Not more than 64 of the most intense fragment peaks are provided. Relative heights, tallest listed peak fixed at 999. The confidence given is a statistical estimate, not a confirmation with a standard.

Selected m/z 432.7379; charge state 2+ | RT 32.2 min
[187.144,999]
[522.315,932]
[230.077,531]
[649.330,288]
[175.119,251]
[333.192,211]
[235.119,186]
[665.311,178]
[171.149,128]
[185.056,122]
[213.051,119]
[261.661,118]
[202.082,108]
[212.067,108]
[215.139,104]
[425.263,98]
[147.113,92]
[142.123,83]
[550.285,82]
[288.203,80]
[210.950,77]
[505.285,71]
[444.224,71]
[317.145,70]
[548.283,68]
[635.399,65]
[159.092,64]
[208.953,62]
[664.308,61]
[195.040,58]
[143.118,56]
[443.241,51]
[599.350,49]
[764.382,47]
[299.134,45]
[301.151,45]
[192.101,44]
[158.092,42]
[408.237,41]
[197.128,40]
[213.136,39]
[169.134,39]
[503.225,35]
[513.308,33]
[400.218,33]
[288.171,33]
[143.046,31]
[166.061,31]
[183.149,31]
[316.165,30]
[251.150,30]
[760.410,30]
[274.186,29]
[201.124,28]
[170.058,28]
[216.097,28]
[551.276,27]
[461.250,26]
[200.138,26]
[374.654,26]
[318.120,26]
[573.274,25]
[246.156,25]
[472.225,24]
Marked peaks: 175.119 (y1 +R), 288.203 (y2 +L), 425.263 (y3 +H), 522.315 (y4 +P), 261.661 (y4(2+)), 635.399 (y5 +I), 230.077 (b2 +DN), 158.092 (y1-17), 408.237 (y3-17), 505.285 (y4-17), 212.067 (b2-18), 213.051 (b2-17), 202.082 (a2)
Top candidate: DNIPHLR
Chance of being right: 0.98
Other possibilities: n/a
Molecular formula: C37H61N13O11
Calculated monoisotopic mass: 863.4613 Da
Error: -0.1 ppm
Matched intensity: 39%
Bonds covered: 5 of 6
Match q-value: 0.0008
Protein match: Low-density lipoprotein receptor-related protein 2 (LRP2, F6ZGI6)
Protein positions: 2005-2011
Protein's organism: Equus caballus
Precursor neutral mass: 863.461 Da

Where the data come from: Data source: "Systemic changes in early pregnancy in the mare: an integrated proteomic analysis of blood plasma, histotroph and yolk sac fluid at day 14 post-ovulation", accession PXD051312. The sample analysed here came from Equus caballus. The study examines systemic proteome changes in early equine pregnancy by comparing blood plasma from pregnant and non-pregnant Thoroughbred mares at day 14 after ovulation. Plasma results were aligned with proteomes of uterine fluid (histotroph) and conceptus yolk sac fluid from 14-day pregnant mares. The peptides result from digestion with trypsin. Fragmentation method: HCD.